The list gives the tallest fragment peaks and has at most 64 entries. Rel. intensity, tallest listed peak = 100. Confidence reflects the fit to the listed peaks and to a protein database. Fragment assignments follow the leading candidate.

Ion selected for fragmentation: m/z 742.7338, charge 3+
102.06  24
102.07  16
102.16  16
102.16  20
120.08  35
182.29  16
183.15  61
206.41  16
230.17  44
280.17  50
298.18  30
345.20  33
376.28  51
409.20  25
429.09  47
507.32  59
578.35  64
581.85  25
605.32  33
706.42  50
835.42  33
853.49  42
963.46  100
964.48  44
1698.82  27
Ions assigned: 376.28 is y1 +K(tmt), 507.32 is y2 +M, 578.35 is y3 +A, 706.42 is y4 +Q, 853.49 is y5 +F, 345.20 is b1 +(tmt)-D, 605.32 is b3 +PY, 835.42 is b5 +TE, 963.46 is b6 +Q, 280.17 is int. PIS-H2O, 298.18 is int. PIS, 120.08 is F immonium, 230.17 is tag ion
Peptide candidates:
#1 (tmt)-DPYTEQPISLFQAMK(tmt) [99%]
Chemical formula: C96[13C]8H162N20[15N]2O29S
Monoisotopic mass: 2225.1808 Da
Mass error: -0.5 ppm
Intensity explained: 65%
Bonds covered: 9 of 14
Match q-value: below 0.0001
Precursor neutral mass: 2225.180 Da
Stretches of unproven order: P2-Y3, T4-E5, P7-L10

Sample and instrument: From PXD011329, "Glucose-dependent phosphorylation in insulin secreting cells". Sample origin: Rattus norvegicus. Conditions of this sample: strain: INS-1E; material: cell lysate; medium: Krebs-Ringer bicarbonate HEPES buffer; multiplexed conditions: high glucose 16.7 mM and low glucose 2.5 mM at 5, 30 and 60 min. The digestion used trypsin. Analysis was carried out on LTQ Orbitrap Elite.